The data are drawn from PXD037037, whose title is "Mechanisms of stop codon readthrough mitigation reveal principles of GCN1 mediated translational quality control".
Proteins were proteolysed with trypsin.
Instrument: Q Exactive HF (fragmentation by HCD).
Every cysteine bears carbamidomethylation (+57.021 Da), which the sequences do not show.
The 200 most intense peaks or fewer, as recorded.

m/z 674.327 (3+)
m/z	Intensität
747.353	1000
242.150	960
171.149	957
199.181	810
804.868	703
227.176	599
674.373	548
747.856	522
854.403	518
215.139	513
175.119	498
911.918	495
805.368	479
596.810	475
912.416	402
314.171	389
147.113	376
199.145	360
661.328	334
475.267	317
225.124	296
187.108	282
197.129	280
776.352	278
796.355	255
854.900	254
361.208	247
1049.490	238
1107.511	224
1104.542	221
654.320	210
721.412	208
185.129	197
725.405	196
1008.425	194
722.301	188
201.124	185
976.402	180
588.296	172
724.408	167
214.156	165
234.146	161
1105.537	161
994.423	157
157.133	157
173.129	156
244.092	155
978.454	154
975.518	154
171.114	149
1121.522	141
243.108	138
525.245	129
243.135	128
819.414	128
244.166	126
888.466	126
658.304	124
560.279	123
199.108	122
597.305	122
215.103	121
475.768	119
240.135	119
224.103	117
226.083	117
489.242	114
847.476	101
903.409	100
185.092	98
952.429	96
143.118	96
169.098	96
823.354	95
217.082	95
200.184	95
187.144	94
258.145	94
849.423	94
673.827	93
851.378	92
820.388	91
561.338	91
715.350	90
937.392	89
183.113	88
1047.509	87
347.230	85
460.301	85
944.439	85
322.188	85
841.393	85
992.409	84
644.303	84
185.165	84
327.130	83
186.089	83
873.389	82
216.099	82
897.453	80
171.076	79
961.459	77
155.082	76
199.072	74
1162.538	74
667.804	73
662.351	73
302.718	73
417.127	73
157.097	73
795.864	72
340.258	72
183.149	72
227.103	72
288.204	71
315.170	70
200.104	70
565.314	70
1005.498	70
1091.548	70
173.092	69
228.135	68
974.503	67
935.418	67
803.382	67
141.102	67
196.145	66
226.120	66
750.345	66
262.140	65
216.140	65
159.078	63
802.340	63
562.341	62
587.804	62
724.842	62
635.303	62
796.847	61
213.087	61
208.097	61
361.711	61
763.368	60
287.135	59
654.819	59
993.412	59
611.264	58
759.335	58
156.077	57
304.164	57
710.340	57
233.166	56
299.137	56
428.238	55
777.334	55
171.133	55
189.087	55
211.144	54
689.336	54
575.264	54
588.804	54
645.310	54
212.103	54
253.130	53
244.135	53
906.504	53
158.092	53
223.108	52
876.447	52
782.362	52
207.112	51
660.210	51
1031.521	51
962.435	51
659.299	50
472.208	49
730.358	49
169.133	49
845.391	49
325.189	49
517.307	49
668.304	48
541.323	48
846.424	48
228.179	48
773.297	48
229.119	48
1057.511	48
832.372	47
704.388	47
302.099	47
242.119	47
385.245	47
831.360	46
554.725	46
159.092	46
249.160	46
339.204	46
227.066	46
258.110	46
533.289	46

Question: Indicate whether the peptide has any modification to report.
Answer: Yes, record deamidation on N5.

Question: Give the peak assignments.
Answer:
158.092 y1-NH3
171.149 a2
175.119 y1
199.145 b2
302.099 int(N(deam)GE)
314.171 b3
361.208 y5²⁺
361.711 y5²⁺+i
417.127 int(N(deam)GED)
428.238 y3-NH3
472.208 int(DQDI)
475.267 y7²⁺
475.768 y7²⁺+i
541.323 y4-NH3
587.804 y9-H2O²⁺
588.296 y9-NH3²⁺
588.804 y9-NH3²⁺+i
596.810 y9²⁺
654.320 y10²⁺
654.819 y10²⁺+i
704.388 y5-NH3
721.412 y5
747.353 y12²⁺
747.856 y12²⁺+i
795.864 y13-H2O²⁺
796.355 y13-NH3²⁺
804.868 y13²⁺
805.368 y13²⁺+i
819.414 y6-NH3
845.391 y14-H2O²⁺
854.403 y14²⁺
854.900 y14²⁺+i
903.409 y15-NH3²⁺
911.918 y15²⁺
912.416 y15²⁺+i
961.459 y16²⁺

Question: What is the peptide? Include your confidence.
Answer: VVDVN(deam)GEDQDIDYLNRR
Conf.: very high, 99%
Other possibilities: n/a